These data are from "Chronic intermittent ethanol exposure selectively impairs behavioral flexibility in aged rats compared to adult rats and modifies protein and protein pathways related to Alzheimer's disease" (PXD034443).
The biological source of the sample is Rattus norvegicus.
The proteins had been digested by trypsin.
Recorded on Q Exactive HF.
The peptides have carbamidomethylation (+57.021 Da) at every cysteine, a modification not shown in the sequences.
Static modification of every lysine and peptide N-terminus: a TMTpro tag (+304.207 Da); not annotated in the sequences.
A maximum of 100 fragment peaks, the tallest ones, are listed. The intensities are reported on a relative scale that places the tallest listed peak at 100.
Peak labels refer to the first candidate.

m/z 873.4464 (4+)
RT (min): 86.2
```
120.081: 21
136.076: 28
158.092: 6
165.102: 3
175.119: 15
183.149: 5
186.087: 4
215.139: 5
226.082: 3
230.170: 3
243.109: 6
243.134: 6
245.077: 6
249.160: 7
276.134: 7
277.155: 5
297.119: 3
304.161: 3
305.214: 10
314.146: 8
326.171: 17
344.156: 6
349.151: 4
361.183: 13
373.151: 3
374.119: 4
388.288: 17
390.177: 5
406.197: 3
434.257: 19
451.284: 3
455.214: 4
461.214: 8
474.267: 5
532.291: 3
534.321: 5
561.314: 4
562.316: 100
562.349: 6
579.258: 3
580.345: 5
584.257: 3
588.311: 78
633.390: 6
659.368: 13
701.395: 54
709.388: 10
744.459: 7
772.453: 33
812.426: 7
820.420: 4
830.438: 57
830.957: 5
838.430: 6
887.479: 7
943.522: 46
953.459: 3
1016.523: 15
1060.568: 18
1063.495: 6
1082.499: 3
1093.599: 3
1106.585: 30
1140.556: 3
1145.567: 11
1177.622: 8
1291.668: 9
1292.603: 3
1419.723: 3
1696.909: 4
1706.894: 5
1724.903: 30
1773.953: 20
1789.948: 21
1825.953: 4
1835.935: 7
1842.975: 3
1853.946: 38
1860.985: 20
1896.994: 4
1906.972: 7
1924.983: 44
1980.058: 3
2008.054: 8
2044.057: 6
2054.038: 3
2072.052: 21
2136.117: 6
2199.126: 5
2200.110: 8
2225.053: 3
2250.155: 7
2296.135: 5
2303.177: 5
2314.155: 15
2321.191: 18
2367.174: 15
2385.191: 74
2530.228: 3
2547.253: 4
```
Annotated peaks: 175.119 (y1); 304.161 (y2); 361.183 (y3); 474.267 (y4); 588.311 (y6); 701.395 (y7); 830.438 (y8); 943.522 (y9); 1106.585 (y10); 1177.622 (y11); 1291.668 (y12); 1419.723 (y13); 434.257 (b1); 562.316 (b2); 659.368 (b3); 772.453 (b4); 887.479 (b5); 1016.523 (b6); 1145.567 (b7); 1292.603 (b8); 1724.903 (b9); 1853.946 (b10); 1924.983 (b11); 2072.052 (b12); 2200.110 (b13); 2314.155 (b14); 2385.191 (b15); 158.092 (y1-NH3); 344.156 (y3-NH3); 812.426 (y8-H2O); 1706.894 (b9-H2O); 1789.948 (b10-CH4SO); 1835.935 (b10-H2O); 1860.985 (b11-CH4SO); 1906.972 (b11-H2O); 2008.054 (b12-CH4SO); 2054.038 (b12-H2O); 2136.117 (b13-CH4SO); 2250.155 (b14-CH4SO); 2296.135 (b14-H2O); 2321.191 (b15-CH4SO); 2367.174 (b15-H2O); 2530.228 (b16-H2O); 534.321 (a2); 744.459 (a4); 1696.909 (a9); 1825.953 (a10); 1896.994 (a11); 2044.057 (a12); 186.087 (internal NA); 215.139 (internal LE-CO); 243.109 (internal QN); 243.134 (internal LE); 245.077 (internal DE); 249.160 (internal YL-CO); 276.134 (internal FQ); 277.155 (internal YL); 314.146 (internal QNA); 326.171 (internal PLD); 349.151 (internal NAY); 374.119 (internal DEE); 390.177 (internal FQN); 406.197 (internal YLE); 455.214 (internal PLDE); 461.214 (internal AFQN); 562.349 (internal KE); 580.345 (internal M(ox)K); 584.257 (internal PLDEE); 633.390 (internal KEA); 709.388 (internal EM(ox)K); 838.430 (internal EEM(ox)K); 120.081 (F immonium); 136.076 (Y immonium); 305.214 (cleaved tag)
Possible sequences:
  EQPLDEEM(ox)KEAFQNAYLELGGLGER | 0.99
Calculated mass: 3489.7583 Da | Precursor error: -0.5 ppm | Bonds covered: 23 of 24 | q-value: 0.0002 | Observed mass: 3489.756 Da | Residues the ladder does not order: none